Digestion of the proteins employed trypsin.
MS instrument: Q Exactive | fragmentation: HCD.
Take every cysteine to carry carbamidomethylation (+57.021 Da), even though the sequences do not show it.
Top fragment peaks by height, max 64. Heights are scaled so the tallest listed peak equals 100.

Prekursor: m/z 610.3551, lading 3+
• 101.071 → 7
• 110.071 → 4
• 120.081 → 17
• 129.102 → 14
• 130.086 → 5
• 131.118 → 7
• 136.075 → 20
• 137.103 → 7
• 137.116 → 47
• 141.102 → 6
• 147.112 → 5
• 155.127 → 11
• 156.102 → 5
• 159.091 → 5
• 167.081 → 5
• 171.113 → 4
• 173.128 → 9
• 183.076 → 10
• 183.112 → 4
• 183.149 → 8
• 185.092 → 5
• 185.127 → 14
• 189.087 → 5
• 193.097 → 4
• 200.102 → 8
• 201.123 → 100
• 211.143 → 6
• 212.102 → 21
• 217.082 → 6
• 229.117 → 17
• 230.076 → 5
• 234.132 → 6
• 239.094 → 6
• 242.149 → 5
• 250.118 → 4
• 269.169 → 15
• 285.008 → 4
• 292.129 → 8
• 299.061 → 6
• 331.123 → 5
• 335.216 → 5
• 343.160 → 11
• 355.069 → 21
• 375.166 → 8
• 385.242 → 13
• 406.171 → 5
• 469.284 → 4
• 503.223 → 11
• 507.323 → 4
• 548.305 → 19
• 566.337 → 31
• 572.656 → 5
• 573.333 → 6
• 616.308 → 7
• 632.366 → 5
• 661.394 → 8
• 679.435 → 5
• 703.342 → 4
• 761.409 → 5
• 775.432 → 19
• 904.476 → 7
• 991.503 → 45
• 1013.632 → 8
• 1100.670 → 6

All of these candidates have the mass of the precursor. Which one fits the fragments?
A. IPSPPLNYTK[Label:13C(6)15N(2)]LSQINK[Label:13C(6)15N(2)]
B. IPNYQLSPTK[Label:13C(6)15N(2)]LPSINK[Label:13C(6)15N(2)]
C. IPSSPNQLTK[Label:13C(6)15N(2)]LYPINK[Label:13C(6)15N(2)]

B, peptide IPNYQLSPTK[Label:13C(6)15N(2)]LPSINK[Label:13C(6)15N(2)].

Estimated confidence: 99%
Peak identities: {"y1-H2O": 137.116, "y5": 566.337, "Imm-Y": 136.075, "y2": 269.169, "y1": 155.127, "y9": 1013.632, "a2": 183.149, "Imm-Q": 101.071, "b5": 616.308, "y10": 1100.670, "b2": 211.143, "y6": 679.435, "y15+++": 572.656, "b11++": 632.366, "y9++": 507.323, "y4": 469.284}